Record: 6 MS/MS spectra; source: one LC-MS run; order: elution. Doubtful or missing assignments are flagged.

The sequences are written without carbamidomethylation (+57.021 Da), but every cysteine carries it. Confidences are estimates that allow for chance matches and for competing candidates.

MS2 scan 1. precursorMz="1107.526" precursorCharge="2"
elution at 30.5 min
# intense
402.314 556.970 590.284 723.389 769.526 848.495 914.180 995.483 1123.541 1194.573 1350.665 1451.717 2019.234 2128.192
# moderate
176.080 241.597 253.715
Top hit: IMGQMNSTGVAGAGTNYADQVK via the M+1 peak
ID confidence: 60%
Annotated peaks:
y9	995.483
y11	1123.541
y12	1194.573
y14	1350.665
y15	1451.717

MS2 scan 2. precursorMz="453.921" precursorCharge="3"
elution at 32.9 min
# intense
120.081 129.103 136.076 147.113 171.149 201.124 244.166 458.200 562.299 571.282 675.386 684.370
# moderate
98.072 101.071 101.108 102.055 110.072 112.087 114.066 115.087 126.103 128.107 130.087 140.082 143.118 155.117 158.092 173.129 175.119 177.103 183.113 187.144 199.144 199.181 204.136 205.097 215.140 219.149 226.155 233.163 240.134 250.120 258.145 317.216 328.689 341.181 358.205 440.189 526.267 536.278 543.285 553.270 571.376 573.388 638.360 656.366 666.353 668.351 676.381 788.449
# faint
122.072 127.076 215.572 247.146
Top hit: EGRDILIGFNPK via the M+1 peak
ID confidence: 99%
Calculated mass: 1357.7354 Da
Matched intensity: 51%
Annotated peaks:
y1	147.113
y2	244.166
y3	358.205
y5	562.299
y6	675.386
b4	458.200
b5	571.282
b6	684.370
y1-H2O	129.103
y1-NH3	130.087
y2-H2O	226.155
y3-NH3	341.181
b4-H2O	440.189
b5-H2O	553.270
b6-H2O	666.353
a1	102.055
int(GF-CO)	177.103
int(GF)	205.097
imm(K)	101.108
imm(R-NH3)	112.087
imm(F)	120.081

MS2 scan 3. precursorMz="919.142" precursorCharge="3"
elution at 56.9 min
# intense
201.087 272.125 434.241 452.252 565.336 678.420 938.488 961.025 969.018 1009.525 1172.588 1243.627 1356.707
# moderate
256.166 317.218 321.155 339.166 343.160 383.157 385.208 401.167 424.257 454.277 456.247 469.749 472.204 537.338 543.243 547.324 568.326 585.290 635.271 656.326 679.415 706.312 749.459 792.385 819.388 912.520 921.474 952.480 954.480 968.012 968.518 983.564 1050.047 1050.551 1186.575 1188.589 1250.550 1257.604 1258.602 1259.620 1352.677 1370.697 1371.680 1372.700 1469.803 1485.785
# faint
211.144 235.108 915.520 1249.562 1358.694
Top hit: AIAEAEAYP(+15.99)GPSLIIAYAPCINHGIK
ID confidence: 70%
Annotated peaks:
y3	317.218
y4	454.277
y5	568.326
y8	938.488
y8 2+	469.749
y9	1009.525
y10	1172.588
y11	1243.627
y12	1356.707
y13	1469.803
y18 2+	969.018
y19 2+	1050.551
b3	256.166
b4	385.208
b5	456.247
b6	585.290
b7	656.326
b8	819.388
int(AEA)	272.125
int(AEAE)	401.167

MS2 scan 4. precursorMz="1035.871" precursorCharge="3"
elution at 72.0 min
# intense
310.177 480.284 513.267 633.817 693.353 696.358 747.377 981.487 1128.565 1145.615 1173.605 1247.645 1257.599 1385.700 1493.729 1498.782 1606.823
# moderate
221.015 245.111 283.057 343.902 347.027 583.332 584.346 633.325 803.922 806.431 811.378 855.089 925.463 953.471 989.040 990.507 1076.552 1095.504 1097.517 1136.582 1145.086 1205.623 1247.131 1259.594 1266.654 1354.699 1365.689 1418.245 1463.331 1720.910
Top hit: LGVQDVFGHSGPAVELIKEFGLDSEGIYK via the M+1 peak
ID confidence: 99%
Calculated mass: 3103.5866 Da
Matched intensity: 66%
Annotated peaks:
y2	310.177
y4	480.284
y6	696.358
y7	811.378
y9	981.487
y10	1128.565
y11	1257.599
y12	1385.700
y12 2+	693.353
y13	1498.782
y14 2+	806.431
y20 2+	1076.552
y21 2+	1145.086
y22 2+	1173.605
y23 2+	1247.131
b5	513.267
b9	953.471
b11	1097.517
b13 2+	633.325
b15	1493.729
b15 2+	747.377
b16	1606.823
b16 2+	803.922
b19 2+	989.040
y21-NH3 2+	1136.582

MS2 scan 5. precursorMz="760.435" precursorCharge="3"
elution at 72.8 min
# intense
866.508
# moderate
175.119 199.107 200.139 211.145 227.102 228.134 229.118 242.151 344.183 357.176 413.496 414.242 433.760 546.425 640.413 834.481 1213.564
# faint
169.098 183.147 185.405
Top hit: IQIDSSLPLFQGLPEIIPAAR via the M+1 peak
ID confidence: 90%
Calculated mass: 2277.2733 Da
Matched intensity: 68%
Annotated peaks:
y1	175.119
y4	414.242
y6	640.413
y8	866.508
y8 2+	433.760
b2	242.151
int(PA)	169.098
int(LP-CO)	183.147
int(PE-CO)	199.107
int(LP)	211.145
int(PE)	227.102
int(ID)	229.118
int(QID)	357.176

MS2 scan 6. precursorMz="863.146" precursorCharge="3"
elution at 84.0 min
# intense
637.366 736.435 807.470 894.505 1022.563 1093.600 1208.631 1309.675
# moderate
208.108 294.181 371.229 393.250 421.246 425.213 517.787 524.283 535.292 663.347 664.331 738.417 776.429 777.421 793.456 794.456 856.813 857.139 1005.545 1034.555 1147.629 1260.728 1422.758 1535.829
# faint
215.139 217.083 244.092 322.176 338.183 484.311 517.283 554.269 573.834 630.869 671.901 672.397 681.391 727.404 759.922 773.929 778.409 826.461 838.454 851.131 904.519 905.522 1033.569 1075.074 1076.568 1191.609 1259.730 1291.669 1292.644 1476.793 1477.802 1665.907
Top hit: QPIVNEIKELLTDAQSAVLVSYR via the M+1 peak
ID confidence: 99%
Calculated mass: 2585.4065 Da
Matched intensity: 90%
Annotated peaks:
y2	338.183
y3	425.213
y4	524.283
y5	637.366
y6	736.435
y7	807.470
y8	894.505
y9	1022.563
y10	1093.600
y11	1208.631
y12	1309.675
y13	1422.758
y14	1535.829
y19 2+	1075.074
y9-NH3	1005.545
y10-NH3	1076.568
y11-NH3	1191.609
y12-H2O	1291.669
y12-NH3	1292.644
b2-H2O	208.108
b3-NH3	322.176
b4-NH3	421.246
b5-NH3	535.292
b6-H2O	663.347
b6-NH3	664.331
b7-H2O	776.429
b7-NH3	777.421
b8-H2O	904.519
b9-H2O	1033.569
b9-NH3	1034.555
b9-H2O 2+	517.283
b10-NH3	1147.629
b10-H2O 2+	573.834
b11-H2O	1259.730
b11-NH3	1260.728
b11-NH3 2+	630.869
b12-NH3 2+	681.391
b13-NH3	1476.793
b14-H2O 2+	773.929
b15-NH3 2+	838.454
parent-H2O 3+	856.813
parent-NH3 3+	857.139
int(LT)	215.139
int(TD)	217.083
int(NE)	244.092
int(EIK)	371.229
int(IKEL)	484.311
b9-H2O 2+ M+1	517.787
b8-H2O M+1	905.522
b13-NH3 M+1	1477.802

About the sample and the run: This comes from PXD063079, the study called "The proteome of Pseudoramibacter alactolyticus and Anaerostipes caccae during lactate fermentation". The study covers Anaerostipes caccae and Pseudoramibacter alactolyticus. Recorded for this sample: material: cells; time: mid-exponential phase. Enzyme: trypsin. The spectra come from Q Exactive, and fragmentation was by HCD.